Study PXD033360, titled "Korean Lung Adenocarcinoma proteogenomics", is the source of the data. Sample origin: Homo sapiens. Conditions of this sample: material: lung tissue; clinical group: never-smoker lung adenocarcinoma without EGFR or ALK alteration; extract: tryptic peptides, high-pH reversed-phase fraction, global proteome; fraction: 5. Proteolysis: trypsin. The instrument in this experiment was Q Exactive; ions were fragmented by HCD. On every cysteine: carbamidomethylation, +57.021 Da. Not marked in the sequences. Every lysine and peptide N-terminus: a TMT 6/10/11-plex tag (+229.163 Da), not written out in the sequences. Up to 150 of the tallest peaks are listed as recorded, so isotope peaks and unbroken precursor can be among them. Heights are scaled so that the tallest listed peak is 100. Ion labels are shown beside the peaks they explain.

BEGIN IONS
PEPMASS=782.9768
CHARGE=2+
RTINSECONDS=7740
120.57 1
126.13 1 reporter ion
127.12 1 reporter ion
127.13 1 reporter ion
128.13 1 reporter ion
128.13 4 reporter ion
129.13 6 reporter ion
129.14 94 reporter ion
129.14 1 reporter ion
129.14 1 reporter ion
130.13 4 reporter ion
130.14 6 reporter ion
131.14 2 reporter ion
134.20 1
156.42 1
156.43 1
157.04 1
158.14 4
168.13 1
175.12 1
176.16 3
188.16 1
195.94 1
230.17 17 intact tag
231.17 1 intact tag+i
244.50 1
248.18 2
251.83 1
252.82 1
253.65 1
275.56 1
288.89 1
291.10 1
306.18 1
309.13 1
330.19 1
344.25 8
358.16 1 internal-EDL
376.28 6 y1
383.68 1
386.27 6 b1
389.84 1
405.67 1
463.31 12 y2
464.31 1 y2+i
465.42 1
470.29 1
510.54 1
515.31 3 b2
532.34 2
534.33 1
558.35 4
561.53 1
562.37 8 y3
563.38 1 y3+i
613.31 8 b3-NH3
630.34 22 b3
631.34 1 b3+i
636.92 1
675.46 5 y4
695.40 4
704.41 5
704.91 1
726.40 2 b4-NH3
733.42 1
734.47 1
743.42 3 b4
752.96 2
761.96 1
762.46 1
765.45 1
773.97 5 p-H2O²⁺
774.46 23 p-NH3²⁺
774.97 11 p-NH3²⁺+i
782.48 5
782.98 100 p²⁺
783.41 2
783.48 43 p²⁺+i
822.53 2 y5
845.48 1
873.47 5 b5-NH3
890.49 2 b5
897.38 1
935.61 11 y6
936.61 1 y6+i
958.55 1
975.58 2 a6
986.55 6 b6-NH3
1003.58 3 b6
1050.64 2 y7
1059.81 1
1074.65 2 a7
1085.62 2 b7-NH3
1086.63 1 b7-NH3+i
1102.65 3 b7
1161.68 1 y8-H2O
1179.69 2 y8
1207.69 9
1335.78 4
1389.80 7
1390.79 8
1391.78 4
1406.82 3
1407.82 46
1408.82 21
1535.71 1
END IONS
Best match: REDLFIVSK
How sure: near certain
Close rivals: none found
Modifications: only the fixed ones; Molecular formula: C66[13C]8H123N15[15N]2O19; Residues whose order the peaks leave open: none